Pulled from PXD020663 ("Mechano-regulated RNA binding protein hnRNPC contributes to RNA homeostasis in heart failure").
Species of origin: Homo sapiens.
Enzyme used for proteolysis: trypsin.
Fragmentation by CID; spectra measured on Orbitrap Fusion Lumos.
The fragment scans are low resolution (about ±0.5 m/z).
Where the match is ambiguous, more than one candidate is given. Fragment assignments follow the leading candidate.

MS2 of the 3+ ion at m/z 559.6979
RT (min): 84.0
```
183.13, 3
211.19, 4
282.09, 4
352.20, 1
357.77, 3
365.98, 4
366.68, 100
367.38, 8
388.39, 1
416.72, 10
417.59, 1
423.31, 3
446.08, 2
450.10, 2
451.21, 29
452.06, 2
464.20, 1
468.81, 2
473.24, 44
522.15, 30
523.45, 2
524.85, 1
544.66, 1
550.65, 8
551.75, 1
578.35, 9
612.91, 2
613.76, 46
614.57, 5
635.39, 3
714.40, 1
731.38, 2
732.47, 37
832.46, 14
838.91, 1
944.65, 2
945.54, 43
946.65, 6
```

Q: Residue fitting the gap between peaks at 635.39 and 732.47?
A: The interval measures 97.08 and matches proline (P), residue mass 97.05.

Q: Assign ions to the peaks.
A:
m/z 366.68: y4(2+)
m/z 613.76: b9(2+)
m/z 473.24: b6(2+)
m/z 945.54: b6
m/z 732.47: y4
m/z 522.15: b7(2+) or y2
m/z 451.21: y1
m/z 832.46: b5
m/z 416.72: b5(2+)
m/z 578.35: b8(2+)
m/z 946.65: b6 13C
m/z 635.39: y3
m/z 423.31: y5(2+)
m/z 452.06: y1 13C

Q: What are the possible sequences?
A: (+304.21)-IATLEIPLAK(+304.21)
P(correct): 0.99